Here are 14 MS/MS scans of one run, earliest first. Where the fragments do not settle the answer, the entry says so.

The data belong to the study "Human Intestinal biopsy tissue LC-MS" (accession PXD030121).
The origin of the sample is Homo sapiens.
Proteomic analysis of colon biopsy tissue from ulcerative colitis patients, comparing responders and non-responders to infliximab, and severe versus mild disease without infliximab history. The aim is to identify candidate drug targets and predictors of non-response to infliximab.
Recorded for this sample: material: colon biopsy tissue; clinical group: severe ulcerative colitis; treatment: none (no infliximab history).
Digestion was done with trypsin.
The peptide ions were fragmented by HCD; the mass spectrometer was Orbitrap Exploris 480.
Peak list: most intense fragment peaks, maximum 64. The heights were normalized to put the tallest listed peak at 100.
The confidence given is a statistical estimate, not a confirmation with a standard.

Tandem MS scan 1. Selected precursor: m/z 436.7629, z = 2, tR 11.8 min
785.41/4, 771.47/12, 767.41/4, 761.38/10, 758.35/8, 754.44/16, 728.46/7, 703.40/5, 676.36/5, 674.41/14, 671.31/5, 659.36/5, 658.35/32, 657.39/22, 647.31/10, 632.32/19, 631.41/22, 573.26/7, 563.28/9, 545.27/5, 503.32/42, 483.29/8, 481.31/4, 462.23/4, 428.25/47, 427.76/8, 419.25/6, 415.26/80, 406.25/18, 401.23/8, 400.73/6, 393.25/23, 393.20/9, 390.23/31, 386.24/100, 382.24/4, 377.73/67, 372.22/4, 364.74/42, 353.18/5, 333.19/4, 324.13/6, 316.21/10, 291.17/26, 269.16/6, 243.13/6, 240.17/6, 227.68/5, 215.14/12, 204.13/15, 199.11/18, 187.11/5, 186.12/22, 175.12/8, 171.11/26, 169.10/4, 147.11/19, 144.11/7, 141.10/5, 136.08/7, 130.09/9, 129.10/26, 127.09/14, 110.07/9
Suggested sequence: TPK[Carbamyl]IVSGK (90%)
Peak labels:
129.10 → y1-H2O
130.09 → y1-NH3
147.11 → y1
171.11 → a2
186.12 → y2-H2O
187.11 → y2-NH3
199.11 → b2
204.13 → y2
269.16 → int. PK[Carbamyl]
291.17 → y3
353.18 → b3-NH3
372.22 → y4-H2O
377.73 → y7-NH3++
382.24 → int. PK[Carbamyl]I
386.24 → y7++
390.23 → y4
427.76 → precursor-H2O++
428.25 → precursor-NH3++
481.31 → int. PK[Carbamyl]IV
483.29 → b4
503.32 → y5
657.39 → y6-NH3
674.41 → y6
754.44 → y7-NH3
771.47 → y7

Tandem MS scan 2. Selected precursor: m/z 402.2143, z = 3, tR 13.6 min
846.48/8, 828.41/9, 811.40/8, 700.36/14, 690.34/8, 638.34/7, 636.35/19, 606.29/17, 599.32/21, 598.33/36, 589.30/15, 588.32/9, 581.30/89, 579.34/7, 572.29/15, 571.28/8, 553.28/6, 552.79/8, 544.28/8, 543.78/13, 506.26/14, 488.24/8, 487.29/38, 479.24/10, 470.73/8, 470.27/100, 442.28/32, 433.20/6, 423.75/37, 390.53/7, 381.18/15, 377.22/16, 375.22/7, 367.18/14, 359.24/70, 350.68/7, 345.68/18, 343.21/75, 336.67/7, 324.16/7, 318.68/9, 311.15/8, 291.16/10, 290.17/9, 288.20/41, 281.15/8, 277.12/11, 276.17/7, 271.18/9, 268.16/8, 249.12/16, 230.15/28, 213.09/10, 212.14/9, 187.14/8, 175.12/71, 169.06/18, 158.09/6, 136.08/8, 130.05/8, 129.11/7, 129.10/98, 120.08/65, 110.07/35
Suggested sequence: TKFET[Dehydrated]EQALR (55%) or TKFETE[Dehydrated]QALR (30%)
Peak labels for the leading candidate:
120.08 → imm F
129.11 → imm R
158.09 → y1-NH3
175.12 → y1
212.14 → b2-H2O
213.09 → int. ET[Dehydrated]
230.15 → b2
249.12 → int. FE-CO
271.18 → y2-NH3
276.17 → int. KF
277.12 → int. FE
288.20 → y2
359.24 → y3
377.22 → b3
470.27 → y4-NH3
479.24 → y8-H2O++
487.29 → y4
488.24 → y8++
506.26 → b4
543.78 → y9-NH3++
571.28 → b5-H2O
589.30 → b5
598.33 → y5-H2O
599.32 → y5-NH3
811.40 → y7-NH3
828.41 → y7

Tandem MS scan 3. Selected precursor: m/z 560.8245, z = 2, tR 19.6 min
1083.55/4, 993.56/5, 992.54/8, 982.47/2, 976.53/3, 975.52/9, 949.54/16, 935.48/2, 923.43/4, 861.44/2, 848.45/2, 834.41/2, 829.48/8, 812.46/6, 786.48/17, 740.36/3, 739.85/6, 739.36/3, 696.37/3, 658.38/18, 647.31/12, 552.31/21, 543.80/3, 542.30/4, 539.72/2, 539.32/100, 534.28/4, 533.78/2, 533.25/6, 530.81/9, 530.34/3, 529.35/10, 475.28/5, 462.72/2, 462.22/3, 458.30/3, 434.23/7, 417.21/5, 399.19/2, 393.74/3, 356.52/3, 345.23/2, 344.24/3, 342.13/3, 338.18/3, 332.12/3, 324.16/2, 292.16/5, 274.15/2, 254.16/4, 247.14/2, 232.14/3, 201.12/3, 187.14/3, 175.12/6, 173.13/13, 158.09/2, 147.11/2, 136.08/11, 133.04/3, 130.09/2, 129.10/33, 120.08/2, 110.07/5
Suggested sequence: KYK[Carbamyl]EALLGR (85%)
Peak labels:
136.08 → imm Y
158.09 → y1-NH3
175.12 → y1
232.14 → y2
274.15 → b2-H2O
292.16 → b2
345.23 → y3
458.30 → y4
529.35 → y5
552.31 → precursor-NH3++
658.38 → y6
812.46 → y7-NH3
829.48 → y7
975.52 → y8-NH3
992.54 → y8

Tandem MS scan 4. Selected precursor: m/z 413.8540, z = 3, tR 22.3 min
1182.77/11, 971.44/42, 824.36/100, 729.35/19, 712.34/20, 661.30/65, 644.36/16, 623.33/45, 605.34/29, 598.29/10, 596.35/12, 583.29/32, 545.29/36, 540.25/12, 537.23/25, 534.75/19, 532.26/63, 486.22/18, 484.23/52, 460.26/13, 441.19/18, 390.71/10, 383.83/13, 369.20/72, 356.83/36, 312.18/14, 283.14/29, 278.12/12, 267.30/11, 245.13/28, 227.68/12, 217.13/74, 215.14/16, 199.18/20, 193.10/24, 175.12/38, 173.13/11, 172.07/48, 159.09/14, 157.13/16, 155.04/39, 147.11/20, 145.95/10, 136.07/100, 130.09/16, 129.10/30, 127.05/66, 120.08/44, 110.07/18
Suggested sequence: GNPFYEYGHR (99%)
Peak labels:
110.07 → imm H
120.08 → imm F
136.07 → imm Y
155.04 → b2-NH3
172.07 → b2
175.12 → y1
217.13 → int. PF-CO
245.13 → int. PF
312.18 → y2
356.83 → y8+++
369.20 → y3
486.22 → y7++
532.26 → y4
534.75 → y8++
537.23 → int. PFYE
661.30 → y5
824.36 → y6
971.44 → y7

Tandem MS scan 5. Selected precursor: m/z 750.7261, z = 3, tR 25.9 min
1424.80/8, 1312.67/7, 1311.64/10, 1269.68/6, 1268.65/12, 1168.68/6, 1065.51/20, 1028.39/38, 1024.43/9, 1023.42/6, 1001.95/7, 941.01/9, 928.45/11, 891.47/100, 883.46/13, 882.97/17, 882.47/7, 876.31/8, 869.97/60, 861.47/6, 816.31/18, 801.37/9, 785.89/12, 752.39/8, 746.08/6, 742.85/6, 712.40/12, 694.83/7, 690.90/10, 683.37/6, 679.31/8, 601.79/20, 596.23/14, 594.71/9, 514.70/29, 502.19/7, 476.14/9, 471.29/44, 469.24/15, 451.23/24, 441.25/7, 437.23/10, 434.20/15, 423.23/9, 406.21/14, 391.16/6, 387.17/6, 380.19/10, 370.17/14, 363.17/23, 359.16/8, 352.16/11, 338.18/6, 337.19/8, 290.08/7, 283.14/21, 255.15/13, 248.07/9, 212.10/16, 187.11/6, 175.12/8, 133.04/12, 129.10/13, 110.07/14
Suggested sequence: GGPASVPSSSPGTSVK[Carbamyl]KPDPNIK (20%) or GGPASVPSSSPGTSVKK[Carbamyl]PDPNIK (20%)
Peak labels for the leading candidate:
129.10 → y1-H2O
212.10 → b3
255.15 → a4
283.14 → b4
352.16 → b5-H2O
359.16 → int. PSSS
370.17 → b5
441.25 → a6
451.23 → b6-H2O
469.24 → b6
471.29 → y4
683.37 → y6
712.40 → y13++
882.47 → y17-H2O++
882.97 → y17-NH3++
891.47 → y17++
941.01 → y18++

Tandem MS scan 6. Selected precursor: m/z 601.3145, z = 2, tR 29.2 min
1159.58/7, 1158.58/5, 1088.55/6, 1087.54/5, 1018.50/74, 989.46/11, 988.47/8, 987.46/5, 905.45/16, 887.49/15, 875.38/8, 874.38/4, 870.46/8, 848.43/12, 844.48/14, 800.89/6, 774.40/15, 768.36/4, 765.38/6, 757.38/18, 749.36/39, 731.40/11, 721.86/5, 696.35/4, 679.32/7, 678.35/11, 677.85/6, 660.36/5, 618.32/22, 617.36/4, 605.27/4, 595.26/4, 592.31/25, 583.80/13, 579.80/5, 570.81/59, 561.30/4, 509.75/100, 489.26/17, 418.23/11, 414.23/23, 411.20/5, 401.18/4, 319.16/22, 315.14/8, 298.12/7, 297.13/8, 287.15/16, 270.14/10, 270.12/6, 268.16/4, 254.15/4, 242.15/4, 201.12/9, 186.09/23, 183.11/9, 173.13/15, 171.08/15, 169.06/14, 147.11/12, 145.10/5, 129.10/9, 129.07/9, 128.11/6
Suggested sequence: QWINK[Carbamyl]AVGDK (90%)
Peak labels:
129.10 → y1-H2O
147.11 → y1
287.15 → a2
297.13 → b2-H2O
298.12 → b2-NH3
315.14 → b2
319.16 → y3
411.20 → b3-NH3
418.23 → y4
489.26 → y5
592.31 → precursor-H2O++
660.36 → y6
757.38 → y7-NH3
774.40 → y7
870.46 → y8-NH3
887.49 → y8

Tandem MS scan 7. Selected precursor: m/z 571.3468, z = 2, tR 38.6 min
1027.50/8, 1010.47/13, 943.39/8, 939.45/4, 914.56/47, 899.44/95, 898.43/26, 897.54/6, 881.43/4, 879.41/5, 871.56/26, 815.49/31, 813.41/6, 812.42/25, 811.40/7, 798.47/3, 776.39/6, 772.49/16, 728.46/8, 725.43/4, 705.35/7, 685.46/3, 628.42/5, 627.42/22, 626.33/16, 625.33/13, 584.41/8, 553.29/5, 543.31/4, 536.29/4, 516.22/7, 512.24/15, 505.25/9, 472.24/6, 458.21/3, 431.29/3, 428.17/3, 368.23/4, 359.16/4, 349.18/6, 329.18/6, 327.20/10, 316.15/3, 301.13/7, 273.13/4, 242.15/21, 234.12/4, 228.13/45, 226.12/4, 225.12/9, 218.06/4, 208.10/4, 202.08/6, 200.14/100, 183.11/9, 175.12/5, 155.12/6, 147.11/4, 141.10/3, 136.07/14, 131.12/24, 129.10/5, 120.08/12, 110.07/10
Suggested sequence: NIVSTPVK[Carbamyl]IK (90%)
Peak labels:
129.10 → y1-H2O
147.11 → y1
200.14 → a2
228.13 → b2
327.20 → b3
368.23 → int. PVK[Carbamyl]
431.29 → y3
627.42 → y5
728.46 → y6
798.47 → y7-NH3
815.49 → y7
897.54 → y8-NH3
914.56 → y8

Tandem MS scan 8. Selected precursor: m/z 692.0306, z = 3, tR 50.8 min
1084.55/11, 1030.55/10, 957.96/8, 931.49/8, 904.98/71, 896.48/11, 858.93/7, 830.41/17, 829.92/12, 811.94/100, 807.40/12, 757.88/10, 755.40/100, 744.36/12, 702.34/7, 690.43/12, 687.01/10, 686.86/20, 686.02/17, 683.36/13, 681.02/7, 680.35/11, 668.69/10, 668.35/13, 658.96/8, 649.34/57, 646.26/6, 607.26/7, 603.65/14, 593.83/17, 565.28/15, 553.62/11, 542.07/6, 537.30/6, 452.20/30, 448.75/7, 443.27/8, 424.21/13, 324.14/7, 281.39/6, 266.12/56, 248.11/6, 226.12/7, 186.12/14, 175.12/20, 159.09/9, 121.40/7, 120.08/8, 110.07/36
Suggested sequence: AGHWIHADRPQDFIAAIR (90%)
Peak labels:
110.07 → imm H
120.08 → imm F
159.09 → imm W
175.12 → y1
226.12 → int. PQ
248.11 → b3-H2O
266.12 → b3
324.14 → int. HW
424.21 → a4
452.20 → b4
565.28 → b5
593.83 → y10++
603.65 → y15+++
649.34 → y16+++
668.35 → y17+++
686.02 → precursor-H2O+++
686.86 → y12++
690.43 → y6
702.34 → b6
755.40 → y13++
811.94 → y14++
904.98 → y15++
1030.55 → y9

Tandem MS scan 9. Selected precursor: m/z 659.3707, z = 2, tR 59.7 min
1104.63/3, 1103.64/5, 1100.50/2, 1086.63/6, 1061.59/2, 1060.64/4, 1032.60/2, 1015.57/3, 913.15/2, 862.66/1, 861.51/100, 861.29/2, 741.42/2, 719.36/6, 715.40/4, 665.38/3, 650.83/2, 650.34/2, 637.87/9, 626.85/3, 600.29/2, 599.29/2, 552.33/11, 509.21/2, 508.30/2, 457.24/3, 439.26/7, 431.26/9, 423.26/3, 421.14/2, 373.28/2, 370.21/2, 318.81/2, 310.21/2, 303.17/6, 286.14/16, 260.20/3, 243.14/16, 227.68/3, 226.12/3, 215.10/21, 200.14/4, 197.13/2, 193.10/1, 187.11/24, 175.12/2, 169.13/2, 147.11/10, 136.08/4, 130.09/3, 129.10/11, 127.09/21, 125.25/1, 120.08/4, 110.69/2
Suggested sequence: DVAK[Carbamyl]PVIELYK (90%)
Peak labels:
129.10 → y1-H2O
130.09 → y1-NH3
136.08 → imm Y
147.11 → y1
169.13 → int. PV-CO
187.11 → a2
197.13 → int. PV
215.10 → b2
243.14 → int. AK[Carbamyl]
286.14 → b3
310.21 → int. PVI
423.26 → y3
431.26 → y7++
439.26 → int. PVIE
457.24 → b4
508.30 → y8-NH3++
665.38 → y5
715.40 → int. PVIELY
861.51 → y7
1015.57 → y8-NH3
1032.60 → y8
1103.64 → y9

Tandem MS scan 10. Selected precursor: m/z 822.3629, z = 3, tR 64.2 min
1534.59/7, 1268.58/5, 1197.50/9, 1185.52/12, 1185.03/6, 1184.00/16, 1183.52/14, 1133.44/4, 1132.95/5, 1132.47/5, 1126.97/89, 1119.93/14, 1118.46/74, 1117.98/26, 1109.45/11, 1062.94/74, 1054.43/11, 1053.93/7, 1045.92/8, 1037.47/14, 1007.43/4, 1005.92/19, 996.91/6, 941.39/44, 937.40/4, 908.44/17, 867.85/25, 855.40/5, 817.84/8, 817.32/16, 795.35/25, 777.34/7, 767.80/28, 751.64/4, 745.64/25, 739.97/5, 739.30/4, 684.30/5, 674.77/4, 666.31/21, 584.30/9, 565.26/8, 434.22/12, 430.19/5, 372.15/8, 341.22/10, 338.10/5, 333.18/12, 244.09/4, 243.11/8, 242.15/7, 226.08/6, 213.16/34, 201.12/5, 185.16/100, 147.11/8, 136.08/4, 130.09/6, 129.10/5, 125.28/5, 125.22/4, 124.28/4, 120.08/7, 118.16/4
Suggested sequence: VIQNEFTVGEEC[Carbamidomethyl]ELETMTGEK with a sodium ion in place of a proton (+21.982 Da); the site is not settled (90%)
Peak labels:
120.08 → imm F
129.10 → y1-H2O
130.09 → y1-NH3
147.11 → y1
185.16 → a2
201.12 → int. TV
213.16 → b2
226.08 → int. NE-H2O
242.15 → int. IQ
243.11 → int. QN
244.09 → int. NE
333.18 → y3
341.22 → b3
372.15 → int. QNE
434.22 → y4
565.26 → y5
584.30 → b5
666.31 → y6
674.77 → y11++
739.30 → y12++
751.64 → y19+++
767.80 → y13++
777.34 → y7-H2O
795.35 → y7
817.32 → y14++
867.85 → y15++
908.44 → y8
941.39 → y16++
996.91 → y17-H2O++
1005.92 → y17++
1037.47 → y9
1053.93 → y18-H2O++
1054.43 → y18-NH3++
1062.94 → y18++
1117.98 → y19-H2O++
1118.46 → y19-NH3++
1126.97 → y19++
1183.52 → y20++
1197.50 → y10
1268.58 → b11
1534.59 → y13

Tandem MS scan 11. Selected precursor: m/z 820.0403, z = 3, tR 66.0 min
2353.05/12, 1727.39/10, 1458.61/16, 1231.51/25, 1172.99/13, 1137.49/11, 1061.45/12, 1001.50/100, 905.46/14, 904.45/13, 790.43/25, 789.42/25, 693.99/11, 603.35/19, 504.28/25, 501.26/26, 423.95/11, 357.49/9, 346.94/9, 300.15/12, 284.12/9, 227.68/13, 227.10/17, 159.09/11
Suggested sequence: IADMFSHEENGPEPDWVLSER (90%)
Peak labels:
159.09 → imm W
227.10 → int. PE
300.15 → b3
501.26 → y8++
504.28 → y4
603.35 → y5
789.42 → y6
790.43 → y6 isotope
904.45 → y7
1001.50 → y8
1137.49 → y19++
1172.99 → y20++
1231.51 → b11

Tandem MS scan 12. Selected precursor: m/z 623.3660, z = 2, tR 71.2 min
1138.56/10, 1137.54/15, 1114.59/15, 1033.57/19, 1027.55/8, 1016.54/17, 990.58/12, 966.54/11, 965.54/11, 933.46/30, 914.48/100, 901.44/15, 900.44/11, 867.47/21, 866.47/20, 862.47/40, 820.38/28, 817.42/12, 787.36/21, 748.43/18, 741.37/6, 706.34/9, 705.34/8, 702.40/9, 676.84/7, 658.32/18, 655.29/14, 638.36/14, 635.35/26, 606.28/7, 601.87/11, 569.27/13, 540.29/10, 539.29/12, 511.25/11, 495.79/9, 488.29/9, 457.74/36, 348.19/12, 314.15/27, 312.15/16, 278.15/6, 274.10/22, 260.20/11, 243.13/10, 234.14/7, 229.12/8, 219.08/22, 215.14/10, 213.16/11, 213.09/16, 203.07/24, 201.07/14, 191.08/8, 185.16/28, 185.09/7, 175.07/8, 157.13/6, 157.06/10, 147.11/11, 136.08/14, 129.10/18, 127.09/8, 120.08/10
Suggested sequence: LVK[Carbamyl]NLFELAR (90%)
Peak labels:
120.08 → imm F
185.16 → a2
213.16 → b2
635.35 → y5
748.43 → y6
862.47 → y7
1016.54 → y8-NH3
1033.57 → y8

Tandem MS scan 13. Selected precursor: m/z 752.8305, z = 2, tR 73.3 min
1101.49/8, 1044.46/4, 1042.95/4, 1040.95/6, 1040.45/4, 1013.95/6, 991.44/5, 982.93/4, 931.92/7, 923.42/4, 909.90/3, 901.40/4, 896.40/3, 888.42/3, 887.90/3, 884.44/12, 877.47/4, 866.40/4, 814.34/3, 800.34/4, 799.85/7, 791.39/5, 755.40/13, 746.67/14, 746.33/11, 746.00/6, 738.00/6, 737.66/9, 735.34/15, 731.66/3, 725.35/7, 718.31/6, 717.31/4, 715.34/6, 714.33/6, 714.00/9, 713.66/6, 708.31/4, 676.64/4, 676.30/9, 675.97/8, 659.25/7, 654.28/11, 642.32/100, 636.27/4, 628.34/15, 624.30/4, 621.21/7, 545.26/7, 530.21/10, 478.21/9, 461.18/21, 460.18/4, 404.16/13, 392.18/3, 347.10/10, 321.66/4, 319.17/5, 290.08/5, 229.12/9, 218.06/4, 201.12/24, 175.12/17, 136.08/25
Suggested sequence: C[Pyro-carbamidomethyl]FLGC[Carbamidomethyl]ELPPEGSR (70%)
Peak labels:
175.12 → y1
319.17 → y3
321.66 → y6++
347.10 → int. GC[Carbamidomethyl]E
404.16 → b3
460.18 → int. LGC[Carbamidomethyl]E
461.18 → b4
478.21 → int. FLGC[Carbamidomethyl]
545.26 → y5
624.30 → y6-H2O
642.32 → y6
755.40 → y7
884.44 → y8
1044.46 → y9
1101.49 → y10

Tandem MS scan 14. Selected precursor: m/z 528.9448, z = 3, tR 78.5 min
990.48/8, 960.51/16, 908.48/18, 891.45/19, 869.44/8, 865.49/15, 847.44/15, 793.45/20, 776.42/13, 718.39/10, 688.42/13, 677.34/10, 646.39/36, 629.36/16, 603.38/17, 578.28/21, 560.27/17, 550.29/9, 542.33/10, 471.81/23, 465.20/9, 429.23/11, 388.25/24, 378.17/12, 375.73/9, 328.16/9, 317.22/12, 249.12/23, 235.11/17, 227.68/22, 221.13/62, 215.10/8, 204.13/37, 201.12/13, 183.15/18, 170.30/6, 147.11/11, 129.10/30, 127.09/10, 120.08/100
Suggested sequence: TFESLVDFSK[Carbamyl]ALGK (90%)
Peak labels:
120.08 → imm F
129.10 → y1-H2O
147.11 → y1
201.12 → int. SL
204.13 → y2
215.10 → int. VD
221.13 → a2
235.11 → int. FS
249.12 → b2
317.22 → y3
378.17 → b3
388.25 → y4
429.23 → int. ESLV
465.20 → b4
542.33 → y5-NH3
550.29 → a5
560.27 → b5-H2O
578.28 → b5
629.36 → y6-NH3
646.39 → y6
677.34 → b6
776.42 → y7-NH3
793.45 → y7
891.45 → y8-NH3
908.48 → y8